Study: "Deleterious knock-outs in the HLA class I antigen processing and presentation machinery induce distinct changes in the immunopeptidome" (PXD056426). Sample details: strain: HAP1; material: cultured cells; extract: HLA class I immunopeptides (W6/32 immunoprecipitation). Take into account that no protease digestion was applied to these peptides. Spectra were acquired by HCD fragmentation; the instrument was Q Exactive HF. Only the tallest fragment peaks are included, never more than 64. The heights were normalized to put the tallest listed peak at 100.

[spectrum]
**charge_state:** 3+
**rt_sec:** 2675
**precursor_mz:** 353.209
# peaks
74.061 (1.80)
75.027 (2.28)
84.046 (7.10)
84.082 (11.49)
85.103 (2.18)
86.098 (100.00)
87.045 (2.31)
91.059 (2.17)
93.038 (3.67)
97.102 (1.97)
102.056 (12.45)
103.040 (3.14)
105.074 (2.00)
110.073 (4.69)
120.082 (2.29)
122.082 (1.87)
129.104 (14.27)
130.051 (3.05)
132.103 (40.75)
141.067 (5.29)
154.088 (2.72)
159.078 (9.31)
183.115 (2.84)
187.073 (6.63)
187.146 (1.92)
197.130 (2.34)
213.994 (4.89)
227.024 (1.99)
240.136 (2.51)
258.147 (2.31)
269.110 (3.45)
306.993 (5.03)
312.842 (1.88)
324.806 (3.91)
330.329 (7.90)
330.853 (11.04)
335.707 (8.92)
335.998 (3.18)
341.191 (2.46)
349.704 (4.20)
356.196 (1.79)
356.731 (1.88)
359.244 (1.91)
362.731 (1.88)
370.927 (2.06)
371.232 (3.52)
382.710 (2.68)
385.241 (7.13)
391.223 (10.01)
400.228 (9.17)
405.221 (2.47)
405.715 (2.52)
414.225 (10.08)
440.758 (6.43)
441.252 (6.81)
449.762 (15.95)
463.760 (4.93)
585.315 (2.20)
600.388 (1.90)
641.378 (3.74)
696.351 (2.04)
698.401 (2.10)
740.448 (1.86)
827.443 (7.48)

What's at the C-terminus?
That is leucine or isoleucine (L/I).

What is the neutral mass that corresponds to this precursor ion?
1056.605 Da, obtained as 3 × (m/z − 1.00728).

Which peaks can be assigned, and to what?
132.103  y1
187.073  b2
585.315  b5
698.401  b6
349.704  b6^2
827.443  b7
414.225  b7^2
463.760  b8^2
341.191  b6-NH3^2
405.221  b7-H2O^2
405.715  b7-NH3^2
159.078  a2
240.136  EK-H2O internal
258.147  EK internal
84.046  imm E-H2O
84.082  imm K-NH3
86.098  imm L/I
102.056  imm E

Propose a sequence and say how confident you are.
GEKRNLEVL
Conf.: confident
Other candidates: none in contention

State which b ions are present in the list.
b2, b5, b6, b7 and b8.

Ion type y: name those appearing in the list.
y1.

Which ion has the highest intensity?
mz=86.098; ion=imm L/I; description=the immonium ion of leucine or isoleucine

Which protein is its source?
Integrator complex subunit 1 (INTS1, Q8N201), residues 567 to 575.